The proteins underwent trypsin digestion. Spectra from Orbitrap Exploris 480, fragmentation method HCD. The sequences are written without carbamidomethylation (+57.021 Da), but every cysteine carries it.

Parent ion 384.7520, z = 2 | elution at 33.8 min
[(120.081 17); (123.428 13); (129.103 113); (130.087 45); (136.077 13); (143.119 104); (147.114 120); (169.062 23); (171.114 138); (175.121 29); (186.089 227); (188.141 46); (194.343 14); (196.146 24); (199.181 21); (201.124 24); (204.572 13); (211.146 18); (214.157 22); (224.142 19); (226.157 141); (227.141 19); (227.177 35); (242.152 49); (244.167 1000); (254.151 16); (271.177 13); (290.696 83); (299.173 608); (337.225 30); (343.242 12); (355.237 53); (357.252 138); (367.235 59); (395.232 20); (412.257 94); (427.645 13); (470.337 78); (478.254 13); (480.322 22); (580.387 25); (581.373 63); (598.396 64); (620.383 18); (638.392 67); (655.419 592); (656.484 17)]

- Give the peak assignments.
  147.114: y1+; 244.167: y2+; 357.252: y3+; 470.337: y4+; 598.396: y5+; 655.419: y6+; 171.114: b2+; 299.173: b3+; 412.257: b4+; 129.103: y1-H2O+; 130.087: y1-NH3+; 226.157: y2-H2O+; 227.141: y2-NH3+; 581.373: y5-NH3+; 638.392: y6-NH3+; 395.232: b4-NH3+; 143.119: a2+; 271.177: a3+; 186.089: internal-GQ; 199.181: internal-LL-CO; 211.146: internal-LP; 214.157: internal-QL-CO; 227.177: internal-LL; 242.152: internal-QL; 355.237: internal-QLL

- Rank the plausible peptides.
  LGQLLPK - 0.99

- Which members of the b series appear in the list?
  b2, b3 and b4.

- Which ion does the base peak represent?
  m/z: 244.167 | Ion: y2+ | Description: the last 2 residues (PK), charge 1+

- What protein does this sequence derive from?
  Reticulocalbin-3 (LOC113501104, A0A7E5WB83), residues 87 to 93.

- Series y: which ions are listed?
  y1, y2, y3, y4, y5 and y6.